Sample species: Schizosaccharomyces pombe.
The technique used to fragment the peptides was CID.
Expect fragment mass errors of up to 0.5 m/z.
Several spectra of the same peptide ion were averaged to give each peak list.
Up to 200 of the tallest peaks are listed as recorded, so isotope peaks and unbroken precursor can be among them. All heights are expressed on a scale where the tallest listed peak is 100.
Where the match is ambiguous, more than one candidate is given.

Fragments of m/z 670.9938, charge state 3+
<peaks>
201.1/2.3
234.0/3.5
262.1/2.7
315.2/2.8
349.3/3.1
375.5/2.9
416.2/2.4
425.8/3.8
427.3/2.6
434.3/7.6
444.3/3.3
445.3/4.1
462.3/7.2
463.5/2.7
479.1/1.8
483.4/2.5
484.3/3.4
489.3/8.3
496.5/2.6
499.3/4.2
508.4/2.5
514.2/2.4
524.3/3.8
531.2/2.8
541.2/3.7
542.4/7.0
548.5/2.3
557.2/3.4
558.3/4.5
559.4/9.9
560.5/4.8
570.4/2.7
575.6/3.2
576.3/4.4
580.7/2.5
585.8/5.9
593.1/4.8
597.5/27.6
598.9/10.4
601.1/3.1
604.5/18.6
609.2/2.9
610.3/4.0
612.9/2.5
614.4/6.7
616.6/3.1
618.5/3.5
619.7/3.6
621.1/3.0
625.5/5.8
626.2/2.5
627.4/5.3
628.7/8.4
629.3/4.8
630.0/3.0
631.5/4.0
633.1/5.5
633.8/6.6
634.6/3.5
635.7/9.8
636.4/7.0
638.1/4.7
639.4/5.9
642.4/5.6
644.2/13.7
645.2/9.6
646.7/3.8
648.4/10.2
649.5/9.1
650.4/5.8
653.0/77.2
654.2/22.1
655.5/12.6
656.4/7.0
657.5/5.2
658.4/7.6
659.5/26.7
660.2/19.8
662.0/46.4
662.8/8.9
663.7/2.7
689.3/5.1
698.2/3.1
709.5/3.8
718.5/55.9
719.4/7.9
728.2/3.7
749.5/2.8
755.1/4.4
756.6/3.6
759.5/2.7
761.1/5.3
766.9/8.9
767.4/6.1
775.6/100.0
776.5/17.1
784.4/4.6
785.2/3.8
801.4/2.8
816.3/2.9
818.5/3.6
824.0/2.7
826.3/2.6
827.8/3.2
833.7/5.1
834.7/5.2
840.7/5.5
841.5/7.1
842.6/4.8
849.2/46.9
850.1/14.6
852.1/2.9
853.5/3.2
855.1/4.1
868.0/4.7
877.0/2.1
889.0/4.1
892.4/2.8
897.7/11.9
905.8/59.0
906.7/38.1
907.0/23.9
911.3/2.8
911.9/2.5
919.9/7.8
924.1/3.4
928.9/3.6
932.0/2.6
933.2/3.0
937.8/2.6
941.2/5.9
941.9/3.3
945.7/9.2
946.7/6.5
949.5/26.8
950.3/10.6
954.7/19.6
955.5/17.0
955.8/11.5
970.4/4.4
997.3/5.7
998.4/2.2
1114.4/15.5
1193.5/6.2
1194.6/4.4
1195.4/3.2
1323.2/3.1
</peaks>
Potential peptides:
1) LSNFNIEPVFTDNHNIH: confident
PTMs: none | Molecular formula: C90H131N25O28 | Calculated mass: 2009.9595 Da | Protein: Acetyl-CoA carboxylase (cut6, P78820) | Organism: Schizosaccharomyces pombe
Assigned peaks: 201.1 (b2) | 315.2 (b3) | 462.3 (b4) | 559.4 (b5-NH3) | 560.5 (b5-NH3 13C) | 576.3 (b5) | 597.5 (y10^2) | 604.5 (y15^3) | 653.0 (y11-H2O^2) | 662.0 (y11^2) | 718.5 (y12^2) | 775.6 (y13^2) | 818.5 (b7) | 849.2 (y14^2) | 905.8 (y15^2) | 949.5 (y16^2) | 1193.5 (y10) | 1194.6 (y10 13C)